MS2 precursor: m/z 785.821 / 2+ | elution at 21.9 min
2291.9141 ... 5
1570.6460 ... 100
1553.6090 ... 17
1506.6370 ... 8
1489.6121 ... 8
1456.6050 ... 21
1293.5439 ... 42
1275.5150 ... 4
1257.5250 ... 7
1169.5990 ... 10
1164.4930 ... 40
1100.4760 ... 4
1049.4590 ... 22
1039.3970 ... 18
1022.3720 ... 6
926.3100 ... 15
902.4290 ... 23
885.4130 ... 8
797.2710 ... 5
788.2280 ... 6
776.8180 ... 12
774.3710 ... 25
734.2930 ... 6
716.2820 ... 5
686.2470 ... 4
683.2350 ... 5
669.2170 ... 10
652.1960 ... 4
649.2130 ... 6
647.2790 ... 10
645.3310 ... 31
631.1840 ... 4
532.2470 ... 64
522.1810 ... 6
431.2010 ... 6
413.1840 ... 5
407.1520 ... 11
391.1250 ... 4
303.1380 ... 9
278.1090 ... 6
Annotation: y2 (303.14); y3 (431.20); y4 (532.25); y5 (645.33); y6 (774.37); y7 (902.43); y8 (1049.46); y9 (1164.49); y10 (1293.54); y10^2+ (647.28); y11 (1456.61); b2 (278.11); b3 (407.15); b4 (522.18); b5 (669.22); b6 (797.27); b7 (926.31); b8 (1039.40); y3-18 (413.18); y7-17 (885.41); y10-18 (1275.52); b5-17 (652.20); b8-17 (1022.37); p-18^2+ (776.82); p (1570.65); internal-DM[Oxidation]Q (391.13)
Candidate: NYEDM[Oxidation]QEITQHF
Assignment confidence: 0.99
Close rivals: none close
Mods: oxidation on M5
Explained intensity: 84%
Bonds covered: 10 of 11
Organism: Homo sapiens
Order not shown by the fragments: H11-F12

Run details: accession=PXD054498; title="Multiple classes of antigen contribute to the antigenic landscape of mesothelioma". Material from Homo sapiens was analysed. Experimental condition: material: pleural effusion cells; clinical group: epithelioid malignant pleural mesothelioma; extract: HLA class I peptides (W6/32 immunoprecipitation). Take into account that no protease digestion was applied to these peptides. MS instrument: Bruker Daltonics timsTOF series.